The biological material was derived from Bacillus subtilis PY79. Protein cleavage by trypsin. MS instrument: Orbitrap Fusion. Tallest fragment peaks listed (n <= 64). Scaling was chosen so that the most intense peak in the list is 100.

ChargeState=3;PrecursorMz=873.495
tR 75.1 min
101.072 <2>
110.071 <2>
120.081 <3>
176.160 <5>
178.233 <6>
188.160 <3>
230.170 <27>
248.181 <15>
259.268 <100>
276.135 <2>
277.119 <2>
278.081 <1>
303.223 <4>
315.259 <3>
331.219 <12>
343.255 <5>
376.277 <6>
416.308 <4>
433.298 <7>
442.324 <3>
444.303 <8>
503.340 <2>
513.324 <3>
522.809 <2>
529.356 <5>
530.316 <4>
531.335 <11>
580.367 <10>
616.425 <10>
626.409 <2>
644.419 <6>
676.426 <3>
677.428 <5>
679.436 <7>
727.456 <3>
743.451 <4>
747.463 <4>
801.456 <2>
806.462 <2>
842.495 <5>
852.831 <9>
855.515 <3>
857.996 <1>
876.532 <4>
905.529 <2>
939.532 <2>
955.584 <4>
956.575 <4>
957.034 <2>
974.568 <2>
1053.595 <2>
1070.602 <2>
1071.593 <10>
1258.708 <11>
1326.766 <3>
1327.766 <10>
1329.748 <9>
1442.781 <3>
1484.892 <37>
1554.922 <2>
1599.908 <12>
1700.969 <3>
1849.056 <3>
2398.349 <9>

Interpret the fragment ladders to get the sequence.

The neutral mass is 2617.463 Da for the 3+ precursor at m/z 873.495.

From a start of water plus a proton (19.018), the y ions read from the C-terminal end:
y1 376.277: +357.259 = K(+229.16)
y2 433.298: +57.021 = G
y3 580.367: +147.069 = F
y4 679.436: +99.069 = V
y5 842.495: +163.059 = Y
y6 955.584: +113.089 = L/I
y7 1070.602: +115.018 = D
y9 1484.892: +414.290 = a gap that may be G + K(+229.16) (this step gives no order)
Gap between the last y ion and the whole peptide (MH+): 1133.58 = residues left unassigned

Starting from a proton (1.007), the b series reads from the N-terminus:
b1 331.219: +330.212 = T with the terminal +229.16
b2 444.303: +113.084 = L/I
b3 531.335: +87.032 = S
b4 644.419: +113.084 = L/I

Across the two ladders, b 644.419 to the complement of y 1484.892: 490.17 = residues left unassigned

Reading, N- to C-terminus: (tmt)-TLSL(490.17 Da)(414.290 Da)DLYVFGK(tmt) (unresolved stretches are given as masses). Read L as L or I.

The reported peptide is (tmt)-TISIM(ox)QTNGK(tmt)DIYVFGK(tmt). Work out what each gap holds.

M(ox)QTN accounts for the 490.17 gap (calc. 490.185).
GK(tmt) accounts for the 414.290 gap (calc. 414.279).
The whole peptide comes to 2617.476 Da, against 2617.463 measured.

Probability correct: 90%
Peak annotations:
  101.07 Q immonium
  120.08 F immonium
  230.17 tag ion
  303.22 a1
  331.22 b1
  376.28 y1
  416.31 a2
  433.30 y2
  444.30 b2
  503.34 a3
  513.32 b3-H2O
  530.32 int. GK(tmt)D
  531.34 b3
  580.37 y3
  616.43 a4
  626.41 b4-H2O
  644.42 b4
  679.44 y4
  727.46 b5-CH4SO
  842.50 y5
  855.52 b6-CH4SO
  955.58 y6
  1070.60 y7
  1484.89 y9
  1599.91 b11-CH4SO